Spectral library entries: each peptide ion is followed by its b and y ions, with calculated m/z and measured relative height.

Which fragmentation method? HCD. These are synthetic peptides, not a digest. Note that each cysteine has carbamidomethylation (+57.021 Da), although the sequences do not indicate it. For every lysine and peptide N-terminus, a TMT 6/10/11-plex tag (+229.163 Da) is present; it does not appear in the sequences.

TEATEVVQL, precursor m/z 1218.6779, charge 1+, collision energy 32
260.160 2 y2
331.218 9 b1
460.260 21 b2
531.298 19 b3
632.345 22 b4
761.388 100 b5
860.456 87 b6
959.525 57 b7
1087.583 21 b8

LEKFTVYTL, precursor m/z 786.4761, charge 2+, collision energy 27
233.150 8 y2
343.254 7 b1
396.213 4 y3
472.297 7 b2
488.815 6 b4 2+
539.339 24 b5 2+
588.873 78 b6 2+
670.405 100 b7 2+
720.929 78 b8 2+
1077.671 2 b5
1100.655 2 y7
1176.739 3 b6

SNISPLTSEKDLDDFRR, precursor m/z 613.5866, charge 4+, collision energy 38
166.114 1 y2 2+
175.119 52 y1
239.648 80 y3 2+
297.161 35 y4 2+
317.202 8 b1
331.220 2 y2
354.675 3 y5 2+
411.217 45 y6 2+
431.245 100 b2
431.909 3 y8 3+
478.288 15 y3
503.933 3 y10 3+
537.616 7 y11 3+
544.329 72 b3
575.311 5 y12 3+
593.315 15 y4
607.662 28 y13 3+
631.361 70 b4
636.672 6 y14 3+
647.359 6 y8 2+
708.342 3 y5
711.881 3 y9 2+
712.381 2 y16 3+
755.397 14 y10 2+
758.443 2 b10 2+
759.742 6 b16 3+
805.920 24 y11 2+
815.956 25 b11 2+
821.426 5 y6
841.498 11 b6
862.462 8 y12 2+
910.989 24 y13 2+
930.012 9 b13 2+
936.453 1 y7
942.546 2 b7
954.505 5 y14 2+
987.525 14 b14 2+
1061.059 2 b15 2+
1158.620 1 b9